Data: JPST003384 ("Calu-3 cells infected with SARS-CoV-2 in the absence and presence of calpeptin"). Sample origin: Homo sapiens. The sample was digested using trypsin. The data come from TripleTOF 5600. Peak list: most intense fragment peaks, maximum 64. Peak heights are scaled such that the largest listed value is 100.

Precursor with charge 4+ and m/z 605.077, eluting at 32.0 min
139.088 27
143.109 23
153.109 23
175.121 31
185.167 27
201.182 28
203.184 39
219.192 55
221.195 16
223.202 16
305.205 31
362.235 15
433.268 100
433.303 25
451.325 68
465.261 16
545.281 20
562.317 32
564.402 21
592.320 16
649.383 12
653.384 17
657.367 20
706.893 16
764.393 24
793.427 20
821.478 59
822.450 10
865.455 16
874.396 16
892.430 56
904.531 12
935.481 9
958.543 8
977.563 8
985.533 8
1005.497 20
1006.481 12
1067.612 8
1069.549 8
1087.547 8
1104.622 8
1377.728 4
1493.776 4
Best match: (+304.21)-QESDQLVLNQHPASDK(+304.21) - almost certain
Modified residues: an iTRAQ 8-plex tag on the N-terminus and an iTRAQ 8-plex tag on K16
Calculated monoisotopic mass: 2416.2808 Da
Share of listed intensity explained: 47%
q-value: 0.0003
Source protein: Desmoplakin (DSP, P15924)
Position in protein: 331-346
Neutral mass: 2416.279 Da
Peaks accounted for: 451.325 y1, 653.384 y3, 821.478 y5, 958.543 y6, 657.367 y9^2, 706.893 y10^2, 433.268 b1, 562.317 b2, 764.393 b4, 892.430 b5, 1005.497 b6, 1069.549 y7-NH3, 592.320 y8-NH3^2, 545.281 b2-NH3, 1087.547 b7-NH3